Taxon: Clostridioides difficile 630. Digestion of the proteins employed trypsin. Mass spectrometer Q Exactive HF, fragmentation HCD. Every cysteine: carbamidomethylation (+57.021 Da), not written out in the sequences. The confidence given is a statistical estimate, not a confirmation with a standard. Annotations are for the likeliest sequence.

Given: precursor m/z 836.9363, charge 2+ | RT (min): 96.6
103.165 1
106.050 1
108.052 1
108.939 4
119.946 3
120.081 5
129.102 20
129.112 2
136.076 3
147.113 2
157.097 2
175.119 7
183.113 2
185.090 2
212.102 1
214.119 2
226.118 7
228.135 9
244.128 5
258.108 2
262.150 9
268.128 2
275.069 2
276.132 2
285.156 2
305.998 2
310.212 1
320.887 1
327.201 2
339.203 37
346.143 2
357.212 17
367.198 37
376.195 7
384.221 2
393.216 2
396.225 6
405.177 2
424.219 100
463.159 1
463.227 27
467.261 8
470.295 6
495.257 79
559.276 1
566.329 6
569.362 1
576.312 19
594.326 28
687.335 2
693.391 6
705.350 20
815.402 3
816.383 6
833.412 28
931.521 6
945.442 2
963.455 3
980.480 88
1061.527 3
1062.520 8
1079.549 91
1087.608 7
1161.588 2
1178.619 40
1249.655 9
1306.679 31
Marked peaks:
mz,ion
175.119,y1+
262.150,y2+
376.195,y3+
463.227,y4+
576.312,y5+
705.350,y6+
833.412,y7+
980.480,y8+
1079.549,y9+
1178.619,y10+
1249.655,y11+
1306.679,y12+
268.128,b3+
367.198,b4+
424.219,b5+
495.257,b6+
594.326,b7+
693.391,b8+
815.402,y7-H2O+
816.383,y7-NH3+
963.455,y8-NH3+
1062.520,y9-NH3+
1161.588,y10-NH3+
183.113,a2+
339.203,a4+
396.225,a5+
467.261,a6+
566.329,a7+
129.102,internal VG-CO
157.097,internal VG
214.119,internal GVG
228.135,internal VGA
258.108,internal QE
276.132,internal FQ
285.156,internal GVGA
327.201,internal VGAV
405.177,internal FQE
120.081,imm. F
129.112,imm. R
Interpretation: (-17.03)-QVGVGAVVFQELSNSR (confidence 0.99)
Elemental formula: C73H117N21O24; Cleavages seen: 13 of 15; From protein: Arginine--tRNA ligase (argS, Q189Q7); Protein positions: 414-429; Stretches of unproven order: Q1-G3